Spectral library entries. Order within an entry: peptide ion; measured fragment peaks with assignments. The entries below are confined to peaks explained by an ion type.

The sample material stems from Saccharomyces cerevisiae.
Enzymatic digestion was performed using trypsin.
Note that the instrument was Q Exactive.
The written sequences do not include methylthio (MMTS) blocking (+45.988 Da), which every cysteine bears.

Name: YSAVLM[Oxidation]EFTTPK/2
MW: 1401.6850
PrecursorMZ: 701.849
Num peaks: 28
102.0548 75 Imm-E
104.0529 40 Imm-M
120.0806 194 Imm-F
129.1020 256 y1-H2O
130.0860 50 y1-NH3
136.0755 999 Imm-Y
143.1172 288 int AV-CO
147.1122 172 y1
171.1122 79 int AV
223.1074 240 a2
226.1548 39 y2-H2O
233.0918 481 b2-H2O
244.1649 317 y2
251.1017 76 b2
258.1433 79 int SAV
304.1292 562 b3-H2O
322.1389 252 b3
345.2124 155 y3
393.2141 68 a4
421.2082 53 b4
446.2595 64 y4
593.3237 73 y5
722.3690 285 y6
805.4048 59 y7-CH4SO
869.4062 243 y7
918.4913 377 y8-CH4SO
982.4914 358 y8
1152.5942 70 y10
Confidence: near certain